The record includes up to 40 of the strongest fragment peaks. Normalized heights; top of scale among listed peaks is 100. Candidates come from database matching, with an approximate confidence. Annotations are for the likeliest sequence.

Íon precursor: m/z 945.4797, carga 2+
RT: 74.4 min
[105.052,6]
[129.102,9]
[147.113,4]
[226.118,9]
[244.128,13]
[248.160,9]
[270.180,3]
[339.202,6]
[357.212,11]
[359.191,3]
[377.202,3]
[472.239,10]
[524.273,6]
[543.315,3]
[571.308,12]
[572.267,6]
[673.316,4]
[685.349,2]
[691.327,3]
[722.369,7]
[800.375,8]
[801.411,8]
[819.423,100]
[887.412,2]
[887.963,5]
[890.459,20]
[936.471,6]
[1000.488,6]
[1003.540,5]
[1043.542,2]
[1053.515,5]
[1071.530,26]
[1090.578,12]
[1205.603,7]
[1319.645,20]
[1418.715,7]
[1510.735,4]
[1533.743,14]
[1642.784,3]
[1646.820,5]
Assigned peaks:
mz,ion
819.423,y7
1071.530,b10
890.459,y8
1319.645,y12
1533.743,y14
244.128,b2
1090.578,y10
571.308,b5
357.212,b3
472.239,b4
248.160,y2
226.118,b2-H2O
129.102,y1-H2O
801.411,y7-H2O
800.375,b7
1205.603,y11
722.369,y6
1418.715,y13
1000.488,b9
936.471,precursor-H2O++
572.267,int. PPTFE
339.202,b3-H2O
524.273,y4
1003.540,y9
1053.515,b10-H2O
1646.820,y15
887.963,y16++
147.113,y1
673.316,int. PPTFET
377.202,y3
543.315,a5
359.191,y3-H2O
1642.784,b15
685.349,b6
887.412,b8
Ranking:
* DKIDVNDSLAPPTFETK (prob. 99%)
Modifications: none
Molecular formula: C83H132N20O30
Mass error: +1.6 ppm
Bonds covered: 15 of 16
From protein: FAD/NAD(P)-binding domain-containing protein (AXG93_3833s1250, A0A176VN79)
Order not fixed by the main ion series: P12-T13

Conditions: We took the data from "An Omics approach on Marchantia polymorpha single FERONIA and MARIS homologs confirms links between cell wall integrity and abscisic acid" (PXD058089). Derived from Marchantia polymorpha. Recorded for this sample: run type: fraction series; material: thallus with rhizoids; pooled conditions: Tak-1, Tak-2, Mpfer-1, Mpmri-1; extract: strong cation exchange fractionation; fraction: SCX fraction 5. Proteins were digested with trypsin. Acquisition details: instrument Q Exactive Plus, fragmentation HCD.